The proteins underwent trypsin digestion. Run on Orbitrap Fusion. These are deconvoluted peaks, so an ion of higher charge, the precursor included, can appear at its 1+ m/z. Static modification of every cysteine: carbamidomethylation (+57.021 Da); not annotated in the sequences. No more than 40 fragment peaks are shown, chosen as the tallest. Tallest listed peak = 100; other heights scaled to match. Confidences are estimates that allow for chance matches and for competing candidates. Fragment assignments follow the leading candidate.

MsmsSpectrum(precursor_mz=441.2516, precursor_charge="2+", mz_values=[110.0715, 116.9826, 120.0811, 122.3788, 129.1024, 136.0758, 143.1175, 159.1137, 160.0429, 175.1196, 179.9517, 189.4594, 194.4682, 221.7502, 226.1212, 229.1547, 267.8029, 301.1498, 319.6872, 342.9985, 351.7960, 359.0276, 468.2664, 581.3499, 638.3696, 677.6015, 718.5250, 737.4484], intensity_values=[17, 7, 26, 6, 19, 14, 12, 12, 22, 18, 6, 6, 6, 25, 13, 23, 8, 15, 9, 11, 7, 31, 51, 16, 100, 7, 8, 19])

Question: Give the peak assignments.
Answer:
m/z 638.3696: y6
m/z 468.2664: y4
m/z 737.4484: y7
m/z 175.1196: y1
m/z 110.0715: immonium H
m/z 581.3499: y5
m/z 301.1498: b4
m/z 226.1212: b3-H2O
m/z 319.6872: y6²⁺

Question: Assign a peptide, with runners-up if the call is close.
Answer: GSVGIGHVR
Posterior probability: 99%

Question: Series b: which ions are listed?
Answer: b4.